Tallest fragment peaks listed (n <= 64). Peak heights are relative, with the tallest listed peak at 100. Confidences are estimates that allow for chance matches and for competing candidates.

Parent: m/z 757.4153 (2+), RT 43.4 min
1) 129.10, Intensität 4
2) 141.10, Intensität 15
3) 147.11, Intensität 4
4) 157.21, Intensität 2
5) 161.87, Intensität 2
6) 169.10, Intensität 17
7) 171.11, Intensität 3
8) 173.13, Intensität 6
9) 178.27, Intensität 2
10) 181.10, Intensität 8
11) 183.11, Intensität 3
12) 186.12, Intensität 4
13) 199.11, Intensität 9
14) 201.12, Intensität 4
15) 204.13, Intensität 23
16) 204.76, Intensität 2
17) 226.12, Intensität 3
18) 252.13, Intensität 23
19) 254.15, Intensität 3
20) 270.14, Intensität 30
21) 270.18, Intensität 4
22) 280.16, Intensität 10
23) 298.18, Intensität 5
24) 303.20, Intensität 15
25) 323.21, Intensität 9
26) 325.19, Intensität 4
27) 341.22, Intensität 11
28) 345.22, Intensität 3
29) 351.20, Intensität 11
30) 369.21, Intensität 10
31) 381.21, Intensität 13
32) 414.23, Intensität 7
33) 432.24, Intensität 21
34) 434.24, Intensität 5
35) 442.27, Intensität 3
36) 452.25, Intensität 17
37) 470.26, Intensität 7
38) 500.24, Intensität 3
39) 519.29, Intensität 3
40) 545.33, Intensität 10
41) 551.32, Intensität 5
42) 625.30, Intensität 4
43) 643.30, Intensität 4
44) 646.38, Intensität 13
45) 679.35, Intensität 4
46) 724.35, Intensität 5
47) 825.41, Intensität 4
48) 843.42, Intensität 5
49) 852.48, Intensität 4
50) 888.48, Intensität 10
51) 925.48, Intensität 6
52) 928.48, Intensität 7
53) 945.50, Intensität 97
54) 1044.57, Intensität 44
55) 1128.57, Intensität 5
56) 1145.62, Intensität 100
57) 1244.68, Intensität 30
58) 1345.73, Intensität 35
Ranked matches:
* APTVTVGNQTIEVGK - 99%
Modified residues: none | Mass error: +0.8 ppm | Matched intensity: 87% | Bonds covered: 12 of 14 | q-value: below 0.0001 | Neutral mass: 1512.816 Da | Order not shown by the fragments: A1-P2, N8-Q9
Fragment assignments: y(11) at 1145.62 | y(9) at 945.50 | y(10) at 1044.57 | y(13) at 1345.73 | y(12) at 1244.68 | b(3) at 270.14 | y(2) at 204.13 | b(3)-H2O at 252.13 | y(4) at 432.24 | b(5)-H2O at 452.25 | b(2) at 169.10 | y(3) at 303.20 | a(2) at 141.10 | y(6) at 646.38 | b(4)-H2O at 351.20 | a(4) at 341.22 | y(8) at 888.48 | int(PTV-H2O) at 280.16 | b(4) at 369.21 | y(5) at 545.33 | int(PT) at 199.11 | int(PT-H2O) at 181.10 | y(4)-H2O at 414.23 | b(5) at 470.26 | y(9)-NH3 at 928.48 | int(TV-CO) at 173.13 | int(PTV) at 298.18 | y(11)-NH3 at 1128.57 | b(6)-H2O at 551.32 | int(TV) at 201.12 | y(1)-H2O at 129.10 | y(1) at 147.11 | y(2)-H2O at 186.12 | a(5) at 442.27 | int(TV-H2O) at 183.11 | int(PT-CO) at 171.11

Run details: This sample is of Staphylococcus aureus origin. Digestion enzyme: trypsin. The experiment used Orbitrap Fusion Lumos as its mass spectrometer.